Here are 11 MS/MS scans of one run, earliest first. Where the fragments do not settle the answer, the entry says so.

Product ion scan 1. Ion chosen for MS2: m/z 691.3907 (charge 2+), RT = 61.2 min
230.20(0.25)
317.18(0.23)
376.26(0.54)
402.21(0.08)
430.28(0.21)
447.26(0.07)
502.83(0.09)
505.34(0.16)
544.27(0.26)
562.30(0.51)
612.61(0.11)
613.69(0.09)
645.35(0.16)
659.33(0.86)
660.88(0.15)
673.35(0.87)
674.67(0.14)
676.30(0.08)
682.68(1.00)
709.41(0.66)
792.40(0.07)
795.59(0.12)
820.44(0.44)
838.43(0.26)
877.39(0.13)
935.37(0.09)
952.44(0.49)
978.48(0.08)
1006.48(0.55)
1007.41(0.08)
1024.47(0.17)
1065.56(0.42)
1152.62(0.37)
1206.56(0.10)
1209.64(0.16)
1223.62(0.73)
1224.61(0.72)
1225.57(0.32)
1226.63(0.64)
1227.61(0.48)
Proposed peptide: [TMT6plex]-SLNEFGEK[TMT6plex]
Reliability: 99%
Runners-up: none in contention
Monoisotopic mass: 1380.7655 Da
Organism: Homo sapiens
Matched peaks: {"376.26": "y1", "505.34": "y2", "562.30": "y3", "709.41": "y4", "838.43": "y5", "952.44": "y6", "1065.56": "y7", "317.18": "b1", "430.28": "b2", "544.27": "b3", "673.35": "b4", "820.44": "b5", "877.39": "b6", "1006.48": "b7", "935.37": "y6-NH3", "402.21": "a2", "645.35": "a4", "792.40": "a5", "978.48": "a7", "682.68": "parent-H2O(2+)", "1007.41": "b7 13C"}

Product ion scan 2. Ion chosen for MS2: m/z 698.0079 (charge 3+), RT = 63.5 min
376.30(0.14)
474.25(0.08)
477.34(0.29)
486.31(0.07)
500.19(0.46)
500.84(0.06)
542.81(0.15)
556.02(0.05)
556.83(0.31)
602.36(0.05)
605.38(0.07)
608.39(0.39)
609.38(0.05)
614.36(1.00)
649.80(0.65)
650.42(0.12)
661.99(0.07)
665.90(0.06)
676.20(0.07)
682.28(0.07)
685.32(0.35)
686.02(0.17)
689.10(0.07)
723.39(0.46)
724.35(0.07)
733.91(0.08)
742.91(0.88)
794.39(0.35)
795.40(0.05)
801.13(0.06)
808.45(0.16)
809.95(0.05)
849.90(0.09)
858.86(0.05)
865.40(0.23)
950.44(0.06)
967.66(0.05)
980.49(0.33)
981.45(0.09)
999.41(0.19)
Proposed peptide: [TMT6plex]-EDQYD[Dehydrated]HLDAADMTK[TMT6plex]
Reliability: 85%
Runners-up: something else [15%]
Monoisotopic mass: 2090.9985 Da
Organism: Homo sapiens
Matched peaks: {"376.30": "y1", "477.34": "y2", "608.39": "y3", "723.39": "y4", "794.39": "y5", "865.40": "y6", "980.49": "y7", "809.95": "y12(2+)", "474.25": "b2", "602.36": "b3", "999.41": "b6", "500.19": "b6(2+)", "556.83": "b7(2+)", "614.36": "b8(2+)", "649.80": "b9(2+)", "685.32": "b10(2+)", "742.91": "b11(2+)", "808.45": "b12(2+)", "605.38": "b8-H2O(2+)", "733.91": "b11-H2O(2+)", "849.90": "b13-H2O(2+)", "609.38": "y3 13C", "724.35": "y4 13C", "795.40": "y5 13C"}

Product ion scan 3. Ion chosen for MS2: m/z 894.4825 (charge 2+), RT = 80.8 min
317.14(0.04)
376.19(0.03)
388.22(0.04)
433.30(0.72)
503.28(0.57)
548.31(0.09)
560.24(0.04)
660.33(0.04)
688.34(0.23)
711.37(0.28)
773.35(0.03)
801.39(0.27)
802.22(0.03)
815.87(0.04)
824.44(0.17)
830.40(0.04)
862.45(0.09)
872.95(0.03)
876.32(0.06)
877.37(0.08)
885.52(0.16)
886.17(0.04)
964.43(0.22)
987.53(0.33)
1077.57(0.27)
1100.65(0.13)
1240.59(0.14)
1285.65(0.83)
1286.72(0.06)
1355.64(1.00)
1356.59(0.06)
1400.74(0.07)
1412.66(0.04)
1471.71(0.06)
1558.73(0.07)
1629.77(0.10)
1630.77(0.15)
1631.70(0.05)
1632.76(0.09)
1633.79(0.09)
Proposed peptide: [TMT6plex]-SADGQIYIYDGK[TMT6plex]
Reliability: 99%
Runners-up: none in contention
Monoisotopic mass: 1786.9507 Da
Organism: Homo sapiens
Matched peaks: {"376.19": "y1", "433.30": "y2", "548.31": "y3", "711.37": "y4", "824.44": "y5", "987.53": "y6", "1100.65": "y7", "1285.65": "y9", "1400.74": "y10", "1471.71": "y11", "317.14": "b1", "388.22": "b2", "503.28": "b3", "560.24": "b4", "688.34": "b5", "801.39": "b6", "964.43": "b7", "1077.57": "b8", "1240.59": "b9", "1355.64": "b10", "1412.66": "b11", "660.33": "a5", "773.35": "a6", "885.52": "parent-H2O(2+)", "802.22": "b6 13C", "1286.72": "y9 13C", "1356.59": "b10 13C"}

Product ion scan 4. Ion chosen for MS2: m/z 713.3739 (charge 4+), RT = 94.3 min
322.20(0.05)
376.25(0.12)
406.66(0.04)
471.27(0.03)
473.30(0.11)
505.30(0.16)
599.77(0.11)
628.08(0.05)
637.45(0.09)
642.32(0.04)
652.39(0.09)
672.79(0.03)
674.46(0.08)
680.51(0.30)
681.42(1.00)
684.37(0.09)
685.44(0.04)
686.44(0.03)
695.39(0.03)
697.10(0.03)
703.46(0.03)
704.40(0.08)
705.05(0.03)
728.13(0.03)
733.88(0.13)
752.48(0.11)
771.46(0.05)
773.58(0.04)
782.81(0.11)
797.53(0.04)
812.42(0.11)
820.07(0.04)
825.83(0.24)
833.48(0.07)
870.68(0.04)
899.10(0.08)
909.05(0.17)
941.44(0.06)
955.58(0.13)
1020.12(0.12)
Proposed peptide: [TMT6plex]-K[TMT6plex]HDIMIQENGN[Deamidated]GLEC[Carbamidomethyl]FEK[TMT6plex]
Reliability: 55%
Runners-up: [TMT6plex]-K[TMT6plex]HDIMIQEN[Deamidated]GNGLEC[Carbamidomethyl]FEK[TMT6plex] [30%]; something else [15%]
Organism: Homo sapiens
Matched peaks, taking the likeliest candidate: {"376.25": "y1", "505.30": "y2", "652.39": "y3", "812.42": "y4", "406.66": "y4(2+)", "941.44": "y5", "471.27": "y5(2+)", "642.32": "y9(2+)", "870.68": "b11(2+)", "899.10": "b12(2+)", "599.77": "b12(3+)", "955.58": "b13(2+)", "637.45": "b13(3+)", "1020.12": "b14(2+)", "680.51": "b14(3+)", "733.88": "b15(3+)", "782.81": "b16(3+)", "825.83": "b17(3+)"}

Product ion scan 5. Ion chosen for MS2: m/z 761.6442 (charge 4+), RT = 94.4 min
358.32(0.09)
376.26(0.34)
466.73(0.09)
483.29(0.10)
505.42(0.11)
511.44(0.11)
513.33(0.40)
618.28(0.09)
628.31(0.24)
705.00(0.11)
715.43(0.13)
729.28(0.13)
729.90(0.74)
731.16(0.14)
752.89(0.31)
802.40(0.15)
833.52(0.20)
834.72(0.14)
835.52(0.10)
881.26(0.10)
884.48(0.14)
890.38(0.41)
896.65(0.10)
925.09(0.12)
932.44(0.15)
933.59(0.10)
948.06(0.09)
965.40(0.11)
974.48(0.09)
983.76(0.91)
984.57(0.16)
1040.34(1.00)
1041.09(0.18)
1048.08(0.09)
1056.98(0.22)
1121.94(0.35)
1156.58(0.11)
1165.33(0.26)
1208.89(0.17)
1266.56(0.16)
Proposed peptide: [TMT6plex]-SLSTTNVFAC[Carbamidomethyl]SDRPTVIYSSN[Deamidated]HK[TMT6plex]
Reliability: 98%
Runners-up: none in contention
Monoisotopic mass: 3042.5486 Da
Organism: Homo sapiens
Matched peaks: {"376.26": "y1", "513.33": "y2", "628.31": "y3", "715.43": "y4", "802.40": "y5", "965.40": "y6", "483.29": "y6(2+)", "511.44": "y11(3+)", "1056.98": "y16(2+)", "705.00": "y16(3+)", "618.28": "b4", "833.52": "b6", "932.44": "b7", "983.76": "b16(2+)", "1040.34": "b17(2+)", "1121.94": "b18(2+)", "1165.33": "b19(2+)", "1208.89": "b20(2+)", "1266.56": "b21(2+)", "890.38": "b22(3+)", "925.09": "b15-H2O(2+)", "358.32": "y4(2+) or y1-H2O", "1156.58": "b19-NH3(2+) or b19-H2O(2+)", "933.59": "b7 13C"}

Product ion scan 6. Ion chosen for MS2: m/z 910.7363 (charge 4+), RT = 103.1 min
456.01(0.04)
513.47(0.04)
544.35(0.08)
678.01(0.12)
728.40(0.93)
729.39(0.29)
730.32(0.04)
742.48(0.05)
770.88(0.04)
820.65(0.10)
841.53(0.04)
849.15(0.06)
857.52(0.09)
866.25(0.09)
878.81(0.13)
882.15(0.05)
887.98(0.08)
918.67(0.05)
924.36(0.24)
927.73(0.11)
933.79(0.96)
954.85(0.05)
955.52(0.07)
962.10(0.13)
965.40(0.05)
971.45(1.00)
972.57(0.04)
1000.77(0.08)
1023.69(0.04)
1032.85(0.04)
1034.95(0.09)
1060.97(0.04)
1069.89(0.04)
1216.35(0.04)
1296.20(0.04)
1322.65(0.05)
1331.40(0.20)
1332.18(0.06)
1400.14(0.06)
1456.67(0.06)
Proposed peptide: [TMT6plex]-RPTPNDDTLDEGVGLVHSNIATEHIPSPAK[TMT6plex] isolated at M+1
Reliability: 85%
Runners-up: [TMT6plex]-RPTPNDDTLDEGVGLVHSN[Deamidated]IATEHIPSPAK[TMT6plex] [5%]
Monoisotopic mass: 3637.9106 Da
Organism: Homo sapiens
Matched peaks, taking the likeliest candidate: {"544.35": "y3", "728.40": "y5", "841.53": "y6", "1000.77": "y17(2+)", "456.01": "b6(2+)", "513.47": "b7(2+)", "678.01": "b10(2+)", "742.48": "b11(2+)", "770.88": "b12(2+)", "820.65": "b13(2+)", "849.15": "b14(2+)", "954.85": "b16(2+)", "1023.69": "b17(2+)", "1216.35": "b21(2+)", "1331.40": "b23(2+)", "887.98": "b23(3+)", "933.79": "b24(3+)", "971.45": "b25(3+)", "927.73": "b24-H2O(3+)", "866.25": "y14(2+) or y23-H2O(3+)", "729.39": "y5 13C"}

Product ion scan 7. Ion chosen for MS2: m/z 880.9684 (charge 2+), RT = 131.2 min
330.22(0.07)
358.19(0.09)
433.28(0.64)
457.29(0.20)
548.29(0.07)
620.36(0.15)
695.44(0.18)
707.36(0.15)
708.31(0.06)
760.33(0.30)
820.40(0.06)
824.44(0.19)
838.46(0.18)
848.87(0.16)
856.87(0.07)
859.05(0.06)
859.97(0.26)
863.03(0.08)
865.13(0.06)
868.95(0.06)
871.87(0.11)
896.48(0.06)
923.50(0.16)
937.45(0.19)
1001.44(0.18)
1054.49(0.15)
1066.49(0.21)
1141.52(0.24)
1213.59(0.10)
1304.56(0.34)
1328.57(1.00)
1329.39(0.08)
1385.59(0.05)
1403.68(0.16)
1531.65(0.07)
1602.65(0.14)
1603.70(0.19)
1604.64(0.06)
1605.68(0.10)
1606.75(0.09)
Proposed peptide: [TMT6plex]-GAVYSMVEFN[Deamidated]GK[TMT6plex]
Reliability: 99%
Runners-up: none in contention
Monoisotopic mass: 1759.9221 Da
Organism: Homo sapiens
Matched peaks: {"433.28": "y2", "548.29": "y3", "695.44": "y4", "824.44": "y5", "923.50": "y6", "1054.49": "y7", "1141.52": "y8", "1304.56": "y9", "1403.68": "y10", "358.19": "b2", "457.29": "b3", "620.36": "b4", "707.36": "b5", "838.46": "b6", "937.45": "b7", "1066.49": "b8", "1213.59": "b9", "1328.57": "b10", "1385.59": "b11", "820.40": "b6-H2O", "330.22": "a2", "871.87": "parent-H2O(2+)", "708.31": "b5 13C", "1329.39": "b10 13C"}

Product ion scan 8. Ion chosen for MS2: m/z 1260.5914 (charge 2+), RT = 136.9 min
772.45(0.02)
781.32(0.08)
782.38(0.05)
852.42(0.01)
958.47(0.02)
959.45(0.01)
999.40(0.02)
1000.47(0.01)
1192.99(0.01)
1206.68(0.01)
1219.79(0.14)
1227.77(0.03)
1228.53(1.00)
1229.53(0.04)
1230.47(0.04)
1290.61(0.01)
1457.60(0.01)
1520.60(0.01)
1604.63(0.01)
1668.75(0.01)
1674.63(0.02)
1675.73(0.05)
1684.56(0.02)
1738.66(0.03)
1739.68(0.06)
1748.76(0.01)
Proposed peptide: [TMT6plex]-LC[Carbamidomethyl]YDAFTENM[Oxidation]AGENQLLER isolated at M+1
Reliability: 90%
Runners-up: none in contention
Monoisotopic mass: 2518.1671 Da
Organism: Homo sapiens
Matched peaks: {"772.45": "y6", "958.47": "y8", "1738.66": "y15", "781.32": "b4", "852.42": "b5", "999.40": "b6", "1229.53": "b8", "782.38": "b4 13C", "959.45": "y8 13C", "1000.47": "b6 13C", "1230.47": "b8 13C"}

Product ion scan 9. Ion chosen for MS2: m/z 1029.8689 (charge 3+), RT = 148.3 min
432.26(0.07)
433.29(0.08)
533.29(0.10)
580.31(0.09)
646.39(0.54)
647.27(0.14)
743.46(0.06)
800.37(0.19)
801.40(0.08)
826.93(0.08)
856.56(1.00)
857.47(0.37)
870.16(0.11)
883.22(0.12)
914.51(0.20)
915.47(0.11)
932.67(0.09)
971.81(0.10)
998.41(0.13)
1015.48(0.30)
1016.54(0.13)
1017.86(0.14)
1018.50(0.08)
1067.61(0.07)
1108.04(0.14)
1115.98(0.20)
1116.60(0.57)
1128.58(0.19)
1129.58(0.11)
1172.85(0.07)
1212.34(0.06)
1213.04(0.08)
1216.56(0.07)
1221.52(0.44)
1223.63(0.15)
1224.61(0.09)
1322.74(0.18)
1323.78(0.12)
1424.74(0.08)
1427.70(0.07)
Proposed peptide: [TMT6plex]-SDTIPIPNGVVTNNSGYITNGYM[Oxidation]GK[TMT6plex] isolated at M+1
Reliability: 90%
Runners-up: none in contention
Monoisotopic mass: 3085.5796 Da
Organism: Homo sapiens
Matched peaks: {"433.29": "y2", "580.31": "y3", "800.37": "y5", "914.51": "y6", "1015.48": "y7", "1128.58": "y8", "883.22": "y14(2+)", "932.67": "y15(2+)", "1115.98": "y19(2+)", "1221.52": "y21(2+)", "432.26": "b2", "533.29": "b3", "646.39": "b4", "856.56": "b6", "1067.61": "b8", "1223.63": "b10", "1322.74": "b11", "826.93": "b14(2+)", "870.16": "b15(2+)", "998.41": "y7-NH3", "1212.34": "y21-H2O(2+)", "647.27": "b4 13C", "801.40": "y5 13C", "857.47": "b6 13C", "915.47": "y6 13C", "1016.54": "y7 13C", "1129.58": "y8 13C", "1224.61": "b10 13C", "1323.78": "b11 13C"}

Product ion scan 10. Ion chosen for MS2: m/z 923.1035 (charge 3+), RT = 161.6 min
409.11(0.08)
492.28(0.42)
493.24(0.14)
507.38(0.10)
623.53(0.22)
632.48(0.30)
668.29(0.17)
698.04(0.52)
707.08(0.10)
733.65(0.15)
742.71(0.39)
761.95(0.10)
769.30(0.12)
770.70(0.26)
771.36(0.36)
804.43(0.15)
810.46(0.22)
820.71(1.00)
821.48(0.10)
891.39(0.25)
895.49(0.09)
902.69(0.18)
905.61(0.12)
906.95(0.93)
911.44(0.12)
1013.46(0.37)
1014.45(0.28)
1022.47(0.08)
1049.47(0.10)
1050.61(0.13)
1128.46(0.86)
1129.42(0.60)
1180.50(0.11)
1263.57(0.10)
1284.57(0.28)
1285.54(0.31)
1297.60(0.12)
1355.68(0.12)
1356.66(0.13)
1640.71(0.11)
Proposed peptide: [TMT6plex]-YVPGSASMGTTMAGVDPFTGN[Deamidated]SAYR
Reliability: 90%
Runners-up: none in contention
Monoisotopic mass: 2766.2832 Da
Organism: Homo sapiens
Matched peaks: {"409.11": "y3", "668.29": "y6", "769.30": "y7", "1013.46": "y9", "507.38": "y9(2+)", "1128.46": "y10", "1284.57": "y12", "1355.68": "y13", "492.28": "b2", "804.43": "b6", "891.39": "b7", "1022.47": "b8", "707.08": "b12(2+)", "742.71": "b13(2+)", "771.36": "b14(2+)", "820.71": "b15(2+)", "1050.61": "b19(2+)", "1263.57": "b11-H2O", "698.04": "b12-H2O(2+)", "761.95": "b14-H2O(2+)", "1180.50": "b10 or b22(2+)", "493.24": "b2 13C", "1014.45": "y9 13C", "1129.42": "y10 13C", "1356.66": "y13 13C"}

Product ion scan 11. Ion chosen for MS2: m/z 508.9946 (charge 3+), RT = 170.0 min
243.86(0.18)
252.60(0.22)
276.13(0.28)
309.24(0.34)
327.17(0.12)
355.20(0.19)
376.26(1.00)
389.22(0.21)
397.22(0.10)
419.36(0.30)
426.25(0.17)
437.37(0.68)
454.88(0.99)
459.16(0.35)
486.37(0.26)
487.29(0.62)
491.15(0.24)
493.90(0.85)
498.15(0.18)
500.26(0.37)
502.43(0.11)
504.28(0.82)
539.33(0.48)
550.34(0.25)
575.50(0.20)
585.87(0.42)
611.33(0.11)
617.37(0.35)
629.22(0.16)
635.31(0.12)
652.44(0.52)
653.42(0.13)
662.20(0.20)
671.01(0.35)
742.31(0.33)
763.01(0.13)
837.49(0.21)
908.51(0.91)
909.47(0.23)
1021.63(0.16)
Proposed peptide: LAAVALINAAIQK[TMT6plex]
Reliability: 99%
Runners-up: none in contention
Monoisotopic mass: 1523.9602 Da
Organism: Homo sapiens
Matched peaks: {"376.26": "y1", "504.28": "y2", "252.60": "y2(2+)", "617.37": "y3", "309.24": "y3(2+)", "437.37": "y6(2+)", "493.90": "y7(2+)", "550.34": "y8(2+)", "585.87": "y9(2+)", "635.31": "y10(2+)", "671.01": "y11(2+)", "355.20": "b4", "426.25": "b5", "539.33": "b6", "652.44": "b7", "837.49": "b9", "419.36": "b9(2+)", "908.51": "b10", "454.88": "b10(2+)", "1021.63": "b11", "575.50": "b12(2+)", "486.37": "y2-H2O", "487.29": "y2-NH3", "502.43": "b11-H2O(2+)", "327.17": "a4 or b7(2+)", "653.42": "b7 13C", "909.47": "b10 13C"}

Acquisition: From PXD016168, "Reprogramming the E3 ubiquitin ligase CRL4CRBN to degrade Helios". Species: Homo sapiens. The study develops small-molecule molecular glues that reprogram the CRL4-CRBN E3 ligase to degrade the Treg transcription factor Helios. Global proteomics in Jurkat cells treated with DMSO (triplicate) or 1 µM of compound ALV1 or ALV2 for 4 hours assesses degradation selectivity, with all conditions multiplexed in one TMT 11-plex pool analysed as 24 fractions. Recorded for this sample: run type: fraction series; strain: Jurkat; material: cells; health: T-cell acute lymphoblastic leukemia cell line; time: 4 hours; tmt channels: vehicle (DMSO) x3, ALV1 1 µM, ALV2 1 µM; fraction: 2. The protease here was trypsin. These are CID spectra acquired on Orbitrap Fusion Lumos. Fragment tolerance: 0.5 m/z.